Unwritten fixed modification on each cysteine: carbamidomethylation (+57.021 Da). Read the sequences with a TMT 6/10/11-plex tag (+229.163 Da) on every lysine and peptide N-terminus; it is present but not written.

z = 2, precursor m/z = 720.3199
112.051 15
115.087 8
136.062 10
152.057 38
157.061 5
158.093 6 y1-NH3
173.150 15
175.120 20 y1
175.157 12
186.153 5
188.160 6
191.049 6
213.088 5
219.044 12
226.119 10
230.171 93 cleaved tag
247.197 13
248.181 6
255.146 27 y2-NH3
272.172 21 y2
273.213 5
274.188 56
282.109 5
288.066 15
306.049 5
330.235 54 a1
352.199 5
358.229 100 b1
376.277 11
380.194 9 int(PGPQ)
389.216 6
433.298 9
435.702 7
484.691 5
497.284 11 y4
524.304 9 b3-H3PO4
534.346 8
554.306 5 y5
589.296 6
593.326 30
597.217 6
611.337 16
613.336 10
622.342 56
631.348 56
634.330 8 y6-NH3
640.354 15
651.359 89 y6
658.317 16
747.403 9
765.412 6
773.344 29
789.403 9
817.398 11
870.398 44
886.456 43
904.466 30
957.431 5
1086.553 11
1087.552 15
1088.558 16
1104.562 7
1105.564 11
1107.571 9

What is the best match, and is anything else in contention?
#1 QPS(+79.97)S(+79.97)PGPQPR (99%)

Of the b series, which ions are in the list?
b1.

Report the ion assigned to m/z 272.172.
m/z 272.172 is due to y2, that is, the last 2 residues (PR), charge 1+.

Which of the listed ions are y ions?
y1, y2, y4, y5 and y6.

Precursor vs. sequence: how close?
The theoretical value, m/z 720.3178, yields a relative error of +2.9 ppm.